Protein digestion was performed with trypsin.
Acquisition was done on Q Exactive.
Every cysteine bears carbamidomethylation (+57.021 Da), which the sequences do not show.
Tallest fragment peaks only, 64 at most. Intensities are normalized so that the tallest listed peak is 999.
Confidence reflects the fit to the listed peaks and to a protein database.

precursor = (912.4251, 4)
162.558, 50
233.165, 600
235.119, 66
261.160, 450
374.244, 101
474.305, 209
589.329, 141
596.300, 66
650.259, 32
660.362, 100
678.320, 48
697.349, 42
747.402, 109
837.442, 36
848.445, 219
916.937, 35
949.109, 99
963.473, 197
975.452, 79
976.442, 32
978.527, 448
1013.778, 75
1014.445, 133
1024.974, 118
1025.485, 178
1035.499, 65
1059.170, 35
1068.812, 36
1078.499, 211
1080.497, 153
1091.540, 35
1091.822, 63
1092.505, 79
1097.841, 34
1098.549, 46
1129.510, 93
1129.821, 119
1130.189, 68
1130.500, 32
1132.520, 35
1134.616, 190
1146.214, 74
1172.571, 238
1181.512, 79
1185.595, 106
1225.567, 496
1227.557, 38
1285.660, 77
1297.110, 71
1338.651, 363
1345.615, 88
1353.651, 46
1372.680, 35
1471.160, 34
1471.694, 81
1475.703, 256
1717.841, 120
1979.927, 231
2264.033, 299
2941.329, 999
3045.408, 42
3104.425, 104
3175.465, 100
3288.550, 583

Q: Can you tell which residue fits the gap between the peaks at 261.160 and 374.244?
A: Gap of 113.084 observed, consistent with residue mass 113.084 for leucine or isoleucine (L/I).

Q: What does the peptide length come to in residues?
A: 32 residues.

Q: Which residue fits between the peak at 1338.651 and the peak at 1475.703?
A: That is a gap of 137.052, so it matches histidine (H) (residue mass 137.059).

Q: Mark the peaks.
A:
233.165 a2
235.119 internal PH
261.160 b2
374.244 b3
474.305 y4
589.329 y5
660.362 y6
747.402 y7
848.445 y8
916.937 y16^2
963.473 y9
1013.778 y27^3
1024.974 y18-98^2
1025.485 y18-98^2+i
1078.499 y10
1091.822 y29^3
1129.510 y30^3
1132.520 y20-98^2
1172.571 b11
1181.512 y20^2
1225.567 y11
1285.660 b12
1338.651 y12
1345.615 y24^2
1372.680 b13
1475.703 y13
1717.841 y15
1979.927 y17
2264.033 y20-98
2941.329 y27-98
3104.425 y28-98
3175.465 y29-98
3288.550 y30-98

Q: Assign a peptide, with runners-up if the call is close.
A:
1) LFLAYPHDSGALSQS(ph)FDELHLFDDTSADLVSR | almost certain

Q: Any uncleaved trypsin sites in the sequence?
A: No missed cleavages.

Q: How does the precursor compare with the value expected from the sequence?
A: The mass error is +1.3 ppm, as the calculated m/z is 912.4239.

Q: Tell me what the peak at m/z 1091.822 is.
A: The ion y29^3 accounts for m/z 1091.822: the last 29 residues (AYPHDSGALSQSFDELHLFDDTSADLVSR), charge 3+.